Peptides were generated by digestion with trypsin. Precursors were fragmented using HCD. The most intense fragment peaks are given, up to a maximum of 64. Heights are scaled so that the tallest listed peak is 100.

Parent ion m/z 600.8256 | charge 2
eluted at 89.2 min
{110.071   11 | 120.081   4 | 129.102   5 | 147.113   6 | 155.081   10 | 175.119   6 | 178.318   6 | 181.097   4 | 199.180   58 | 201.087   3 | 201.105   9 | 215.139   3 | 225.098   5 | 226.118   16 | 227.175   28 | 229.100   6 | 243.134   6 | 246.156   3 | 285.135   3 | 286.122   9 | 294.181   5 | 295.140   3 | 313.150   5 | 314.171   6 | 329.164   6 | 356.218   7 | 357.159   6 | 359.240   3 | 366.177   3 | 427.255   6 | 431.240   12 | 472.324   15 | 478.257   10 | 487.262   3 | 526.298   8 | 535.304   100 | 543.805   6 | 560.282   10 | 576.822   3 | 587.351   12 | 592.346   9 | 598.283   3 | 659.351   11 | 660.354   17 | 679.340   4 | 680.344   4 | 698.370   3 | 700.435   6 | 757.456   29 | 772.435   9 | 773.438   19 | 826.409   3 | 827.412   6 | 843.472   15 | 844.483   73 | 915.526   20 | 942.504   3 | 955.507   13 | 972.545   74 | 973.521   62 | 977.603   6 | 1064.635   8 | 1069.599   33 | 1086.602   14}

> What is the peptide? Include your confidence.
MPGASGLDLLAR (confidence 99%)

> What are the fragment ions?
{"internal PG": 155.08, "y1": 175.12, "internal LL-CO": 199.18, "a2": 201.11, "internal PGA": 226.12, "internal LL": 227.18, "b2": 229.10, "y2": 246.16, "b3": 286.12, "internal PGAS": 313.15, "a4": 329.16, "b4": 357.16, "y3": 359.24, "y4": 472.32, "y11-H2O²⁺": 526.30, "y11²⁺": 535.30, "y5": 587.35, "y6": 700.44, "y7": 757.46, "y8": 844.48, "y9": 915.53, "y10": 972.55, "y11": 1069.60}

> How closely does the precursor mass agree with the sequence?
Calculation gives m/z 600.8239, hence an error of +2.8 ppm.

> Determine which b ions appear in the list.
b2, b3 and b4.